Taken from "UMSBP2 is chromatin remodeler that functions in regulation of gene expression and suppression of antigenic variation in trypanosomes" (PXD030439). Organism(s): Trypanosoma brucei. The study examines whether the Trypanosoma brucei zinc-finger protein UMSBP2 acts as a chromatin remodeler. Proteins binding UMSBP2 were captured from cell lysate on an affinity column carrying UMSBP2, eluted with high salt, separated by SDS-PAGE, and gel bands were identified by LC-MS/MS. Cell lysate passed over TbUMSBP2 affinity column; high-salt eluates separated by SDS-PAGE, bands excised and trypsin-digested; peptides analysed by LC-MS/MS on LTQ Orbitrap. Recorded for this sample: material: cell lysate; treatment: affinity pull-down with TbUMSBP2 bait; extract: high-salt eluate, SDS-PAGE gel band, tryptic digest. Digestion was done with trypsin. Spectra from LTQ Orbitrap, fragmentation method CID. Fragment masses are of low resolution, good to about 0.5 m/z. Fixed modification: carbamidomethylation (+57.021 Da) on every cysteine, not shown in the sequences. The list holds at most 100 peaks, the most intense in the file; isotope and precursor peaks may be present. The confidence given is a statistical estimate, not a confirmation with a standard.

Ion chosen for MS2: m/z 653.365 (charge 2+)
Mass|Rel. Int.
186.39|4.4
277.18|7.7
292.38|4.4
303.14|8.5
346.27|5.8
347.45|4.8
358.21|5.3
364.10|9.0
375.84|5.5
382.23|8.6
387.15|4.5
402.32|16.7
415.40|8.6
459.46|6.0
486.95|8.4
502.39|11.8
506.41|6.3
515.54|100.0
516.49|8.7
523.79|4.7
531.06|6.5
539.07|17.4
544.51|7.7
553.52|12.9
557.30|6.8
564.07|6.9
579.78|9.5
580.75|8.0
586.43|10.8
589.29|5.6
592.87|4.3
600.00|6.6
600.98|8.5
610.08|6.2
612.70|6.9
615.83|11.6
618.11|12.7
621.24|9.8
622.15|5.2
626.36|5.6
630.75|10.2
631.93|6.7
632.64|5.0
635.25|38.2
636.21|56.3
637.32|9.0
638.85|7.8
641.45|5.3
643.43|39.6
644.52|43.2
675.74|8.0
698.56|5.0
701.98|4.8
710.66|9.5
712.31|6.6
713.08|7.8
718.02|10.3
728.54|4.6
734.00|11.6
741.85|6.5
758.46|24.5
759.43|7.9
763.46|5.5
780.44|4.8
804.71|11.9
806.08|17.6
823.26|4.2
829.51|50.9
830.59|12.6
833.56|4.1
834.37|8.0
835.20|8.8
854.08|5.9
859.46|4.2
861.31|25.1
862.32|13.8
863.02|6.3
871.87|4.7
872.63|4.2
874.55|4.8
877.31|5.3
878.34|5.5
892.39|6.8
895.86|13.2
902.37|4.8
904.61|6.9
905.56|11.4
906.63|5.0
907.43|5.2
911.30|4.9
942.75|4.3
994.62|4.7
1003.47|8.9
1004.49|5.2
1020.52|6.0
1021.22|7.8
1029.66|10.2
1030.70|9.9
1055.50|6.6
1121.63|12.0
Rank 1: FESLADKLVQR
Probability: 99%
Close rivals: -
Modified residues: none
Elemental formula: C58H96N16O18
Theoretical neutral mass: 1304.7089 Da
Bonds covered: 8 of 10
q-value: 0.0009
Protein's organism: Trypanosoma brucei
Precursor neutral mass: 1304.715 Da
Residues the ladder does not order: K7-L8, Q10-R11
Fragment ions:
| m/z | ion |
|---|---|
| 277.18 | b2 |
| 303.14 | y2 |
| 364.10 | b3 |
| 402.32 | y3 |
| 415.40 | y7 2+ |
| 502.39 | b9 2+ |
| 515.54 | y9 2+ or y4 |
| 579.78 | y10 2+ |
| 643.43 | y5 |
| 644.52 | parent-H2O 2+ |
| 758.46 | y6 |
| 759.43 | y6 13C |
| 763.46 | a7 |
| 829.51 | y7 |
| 830.59 | y7 13C |
| 904.61 | b8 |
| 1003.47 | b9 |
| 1004.49 | b9 13C |
| 1029.66 | y9 |